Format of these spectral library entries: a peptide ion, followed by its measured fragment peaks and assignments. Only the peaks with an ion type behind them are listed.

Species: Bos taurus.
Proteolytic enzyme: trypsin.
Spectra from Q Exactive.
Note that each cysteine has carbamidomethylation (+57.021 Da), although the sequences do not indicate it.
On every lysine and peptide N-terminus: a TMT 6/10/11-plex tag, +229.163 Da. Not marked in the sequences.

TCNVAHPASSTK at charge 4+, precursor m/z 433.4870
110.071(100) (immonium H)
133.043(7) (immonium C(cam))
141.102(16) (int. PA-CO)
169.097(21) (int. PA)
181.108(10) (int. AH-CO)
209.103(28) (int. AH)
230.171(36) (whole tag)
235.118(7) (int. HP)
238.118(7) (int. PAS-H2O)
239.165(4) (y2++)
256.129(9) (int. PAS)
303.224(3) (a1)
306.156(3) (int. AHP)
308.171(4) (int. VAH)
331.218(16) (b1)
376.275(77) (y1)
410.242(2) (y6++)
448.218(9) (b6-NH3++)
456.731(19) (b6++)
459.313(3) (y2-H2O)
463.251(3) (a2)
477.324(21) (y2)
491.248(17) (b2)
532.264(4) (b8-NH3++)
540.773(8) (b8++)
564.353(4) (y3)
575.286(8) (b9-H2O++)
577.296(8) (a3)
584.291(3) (b9++)
605.291(30) (b3)
618.801(3) (b10-H2O++)
651.385(4) (y4)
676.363(5) (a4)
704.358(12) (b4)
758.373(9) (b5-NH3)
775.395(33) (b5)
819.478(11) (y6)
884.460(4) (a6)
912.456(8) (b6)
Posterior probability: 0.99

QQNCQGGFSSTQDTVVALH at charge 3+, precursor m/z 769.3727
101.071(14) (immonium Q)
110.071(57) (immonium H)
120.080(100) (immonium F)
133.043(17) (immonium C(cam))
156.076(64) (y1)
186.087(3) (int. QG)
201.123(4) (int. TV)
212.102(4) (int. TQ-H2O)
230.114(5) (int. TQ)
230.170(51) (whole tag)
251.150(4) (y2-H2O)
269.160(12) (y2)
289.095(4) (int. CQ)
330.233(5) (a1)
340.198(18) (y3)
358.228(18) (b1)
415.218(3) (int. DTVV)
439.265(12) (y4)
486.289(18) (b2)
572.331(3) (a3)
600.325(25) (b3)
639.381(5) (y6)
732.364(7) (a4)
754.408(6) (y7)
760.357(14) (b4)
888.417(13) (b5)
945.440(11) (b6)
974.471(3) (a7)
983.515(4) (y9)
1002.463(25) (b7)
1070.546(4) (y10)
1121.531(4) (a8)
1149.522(5) (b8)
1157.568(5) (y11)
Posterior probability: 0.99

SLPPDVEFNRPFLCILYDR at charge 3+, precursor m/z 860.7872
102.055(6) (immonium E)
112.087(10) (immonium R-NH3)
120.081(34) (immonium F)
133.043(7) (immonium C(cam))
136.076(31) (immonium Y)
157.108(3) (y1-H2O)
158.092(8) (y1-NH3)
175.119(100) (y1)
201.123(4) (int. VE-CO)
213.087(7) (int. PD)
217.135(4) (int. PF-CO)
229.119(3) (int. VE)
230.170(52) (whole tag)
245.128(6) (int. PF)
273.119(10) (y2-NH3)
289.207(12) (a1)
290.146(4) (y2)
310.139(9) (int. PPD)
317.202(59) (b1)
402.292(20) (a2)
409.208(4) (int. PPDV)
412.274(6) (b2-H2O)
430.286(57) (b2)
436.179(7) (y3-NH3)
453.209(5) (y3)
527.338(3) (b3)
538.249(6) (int. PPDVE)
566.291(4) (y4)
679.375(5) (y5)
692.865(6) (b10++)
693.369(7) (b10++ isotope)
717.695(3) (y17+++)
739.417(34) (b5)
807.415(9) (y12++)
838.486(5) (b6)
839.411(5) (y6)
854.791(3) (precursor-H2O+++)
855.111(6) (precursor-NH3+++)
871.479(3) (b13++)
921.470(28) (y14++)
951.488(6) (b14++)
952.491(8) (y7)
967.534(11) (b7)
978.985(3) (y15++)
1008.037(4) (b15++)
1008.530(6) (b15++ isotope)
1027.516(7) (y16++)
1064.573(4) (b16++)
1067.522(5) (y17-NH3++)
1076.041(22) (y17++)
1132.585(3) (y18++)
1133.084(6) (y18++ isotope)
1196.612(27) (y9)
1203.627(10) (b18++)
1211.629(5) (b9-NH3)
Posterior probability: 0.99

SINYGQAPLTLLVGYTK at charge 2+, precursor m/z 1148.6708
101.071(9) (immonium Q)
136.075(54) (immonium Y)
187.143(5) (int. LT-CO)
211.144(7) (int. PL)
215.138(6) (int. LT)
230.170(100) (whole tag)
289.206(8) (a1)
294.180(9) (int. PLT-H2O)
312.192(12) (int. PLT)
317.202(34) (b1)
376.275(52) (y1)
402.290(13) (a2)
412.275(5) (b2-H2O)
425.275(6) (int. PLTL)
430.287(20) (b2)
477.325(26) (y2)
516.335(6) (a3)
544.330(39) (b3)
640.382(12) (y3)
679.396(12) (y4-H2O)
697.408(51) (y4)
707.386(19) (b4)
764.409(16) (b5)
796.480(23) (y5)
864.482(17) (a6)
892.474(50) (b6)
909.568(19) (y6)
963.511(57) (b7)
1123.681(10) (y8)
1140.145(14) (precursor-NH3++)
1173.637(8) (b9)
1274.673(12) (b10)
1333.839(35) (y10)
1387.776(10) (b11)
1404.846(12) (y11)
1500.841(9) (b12)
1599.899(11) (b13)
Posterior probability: 0.99

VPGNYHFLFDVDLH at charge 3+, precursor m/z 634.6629
110.071(100) (immonium H)
120.080(68) (immonium F)
136.075(31) (immonium Y)
155.081(3) (int. PG)
156.076(46) (y1)
230.170(43) (whole tag)
233.128(2) (y4-H2O++)
233.164(5) (int. FL-CO)
251.150(3) (y2-H2O)
261.159(5) (int. FL)
263.102(3) (int. FD)
269.160(9) (y2)
301.244(6) (a1)
329.239(13) (b1)
384.188(3) (y3)
449.243(15) (b6++)
522.778(9) (b7++)
579.313(6) (b8++)
597.356(12) (b4)
710.372(6) (b10++)
732.425(6) (a5)
760.417(19) (b5)
817.411(3) (b12++)
858.437(2) (y7)
Posterior probability: 0.99

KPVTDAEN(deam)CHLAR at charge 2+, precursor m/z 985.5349
110.071(12) (immonium H)
158.092(3) (y1-NH3)
175.119(22) (y1)
230.170(74) (whole tag)
246.155(5) (y2)
251.150(4) (int. HL)
298.097(5) (int. CH)
411.183(5) (int. CHL)
496.302(5) (y4)
559.433(18) (a1)
587.426(69) (b1)
639.303(6) (y5-NH3)
656.329(100) (y5)
657.869(5) (b8++)
771.358(24) (y6)
783.554(6) (b3)
806.417(9) (b10++)
971.440(29) (y8)
976.537(6) (precursor-H2O++)
977.018(14) (precursor-NH3++)
999.637(18) (b5)
1187.521(5) (y10)
1199.688(6) (b7)
1314.729(29) (b8)
1383.633(39) (y12)
Posterior probability: 0.99